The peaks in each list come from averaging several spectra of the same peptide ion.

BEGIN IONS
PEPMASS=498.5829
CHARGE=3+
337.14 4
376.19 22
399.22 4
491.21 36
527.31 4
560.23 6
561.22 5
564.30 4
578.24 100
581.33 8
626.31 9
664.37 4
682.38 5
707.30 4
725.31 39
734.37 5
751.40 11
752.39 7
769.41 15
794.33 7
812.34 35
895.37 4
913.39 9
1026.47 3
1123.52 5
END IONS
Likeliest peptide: NQKPLTSFSDSNR (confidence 99%)
PTMs: none
Interpreted peaks: y(3) 376.19 | y(4) 491.21 | y(5) 578.24 | y(6) 725.31 | y(7) 812.34 | y(8) 913.39 | y(9) 1026.47 | y(10) 1123.52 | y(11)++ 626.31 | b(5) 581.33 | b(6) 682.38 | b(7) 769.41 | y(5)-H2O 560.23 | y(5)-NH3 561.22 | y(6)-H2O 707.30 | y(7)-H2O 794.33 | y(8)-H2O 895.37 | b(5)-NH3 564.30 | b(6)-H2O 664.37 | b(7)-H2O 751.40 | b(7)-NH3 752.39 | internal-PLTS 399.22

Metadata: Origin (species): Zea mays. Fragmentation technique: CID.